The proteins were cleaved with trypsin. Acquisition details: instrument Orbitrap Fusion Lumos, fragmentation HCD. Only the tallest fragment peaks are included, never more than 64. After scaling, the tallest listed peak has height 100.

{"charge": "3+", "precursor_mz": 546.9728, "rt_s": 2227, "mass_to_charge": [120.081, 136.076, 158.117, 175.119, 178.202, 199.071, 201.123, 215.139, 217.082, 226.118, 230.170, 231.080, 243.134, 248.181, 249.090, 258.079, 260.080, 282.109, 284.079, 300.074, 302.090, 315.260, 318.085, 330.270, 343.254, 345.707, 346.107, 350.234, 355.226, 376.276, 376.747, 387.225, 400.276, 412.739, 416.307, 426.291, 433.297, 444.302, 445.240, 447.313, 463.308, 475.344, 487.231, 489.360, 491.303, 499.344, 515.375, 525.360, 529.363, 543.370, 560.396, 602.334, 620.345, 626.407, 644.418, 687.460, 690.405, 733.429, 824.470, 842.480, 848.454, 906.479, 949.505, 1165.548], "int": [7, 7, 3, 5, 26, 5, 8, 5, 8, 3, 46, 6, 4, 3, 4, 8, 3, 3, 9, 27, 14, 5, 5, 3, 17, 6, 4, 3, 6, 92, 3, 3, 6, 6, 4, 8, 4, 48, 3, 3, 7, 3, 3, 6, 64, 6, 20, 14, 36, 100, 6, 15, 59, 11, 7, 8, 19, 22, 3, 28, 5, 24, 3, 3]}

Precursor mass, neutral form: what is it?
In daltons, 1637.897, from (m/z − 1.00728) × 3.

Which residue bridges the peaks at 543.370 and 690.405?
The observed gap, 147.035, agrees with the residue mass of methionine (M) with oxidation, 147.035.

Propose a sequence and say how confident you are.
{"(+229.16)-LTVM(+15.99)TDLEDK(+229.16)": "high"}

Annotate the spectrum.
y1 376.276, y2 491.303, y3 620.345, y4 733.429, y5 848.454, y6 949.505, b1 343.254, b2 444.302, b3 543.370, b4 690.405, b6 906.479, y3-H2O 602.334, b2-H2O 426.291, b3-H2O 525.360, b4-CH4SO 626.407, b6-CH4SO 842.480, a1 315.260, a2 416.307, a3 515.375, int TD-H2O 199.071, int TV 201.123, int LE-CO 215.139, int TD 217.082, int M(+15.99)T-H2O 231.080, int LE 243.134, int M(+15.99)T 249.090, tag ion 230.170

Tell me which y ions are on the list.
y1, y2, y3, y4, y5 and y6.